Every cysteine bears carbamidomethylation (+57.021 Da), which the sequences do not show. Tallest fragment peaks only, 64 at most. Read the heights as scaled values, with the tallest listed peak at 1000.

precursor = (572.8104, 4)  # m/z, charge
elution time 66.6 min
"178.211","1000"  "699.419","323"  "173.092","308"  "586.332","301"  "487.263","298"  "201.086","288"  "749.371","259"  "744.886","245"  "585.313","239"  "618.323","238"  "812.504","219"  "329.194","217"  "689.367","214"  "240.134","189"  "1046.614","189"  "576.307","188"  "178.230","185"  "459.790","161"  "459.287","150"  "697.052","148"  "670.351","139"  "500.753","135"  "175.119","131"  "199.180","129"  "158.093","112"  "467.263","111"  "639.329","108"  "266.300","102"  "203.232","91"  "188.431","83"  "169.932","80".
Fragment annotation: y1+ +R at 175.119 | y3+ +PG at 329.194 | y5+ +GT at 487.263 | y6+ +V at 586.332 | y7+ +I at 699.419 | y8+ +I at 812.504 | y10+ +PH at 1046.614 | y13++ +MEA at 689.367 | b2+ +AE at 201.086 | b5+ +VQK(+114.04) at 670.351 | y1-NH3+ at 158.093 | y14-NH3++ at 744.886 | a2+ at 173.092
Candidate sequences:
#1 AEVQK(+114.04)LQMEAPHIIVGTPGR (prob. 0.99)
Chemical formula: C99H166N30O30S
Calculated mass: 2287.2107 Da
Precursor mass error: +0.8 ppm
Share of listed intensity explained: 45%
From protein: Eukaryotic initiation factor 4A-I (EIF4A1, P60842)
Protein's organism: Homo sapiens
Observed mass: 2287.212 Da

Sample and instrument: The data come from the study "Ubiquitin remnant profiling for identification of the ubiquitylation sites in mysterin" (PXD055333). Biological source: Homo sapiens. Conditions of this sample: strain: HEK293T; material: cells; genotype: mysterin RING finger mutant (H4014N) overexpression; extract: K-ε-GG ubiquitin remnant peptide enrichment. Digestion of the proteins employed trypsin. Precursors were fragmented using HCD; instrument: Orbitrap Fusion Lumos.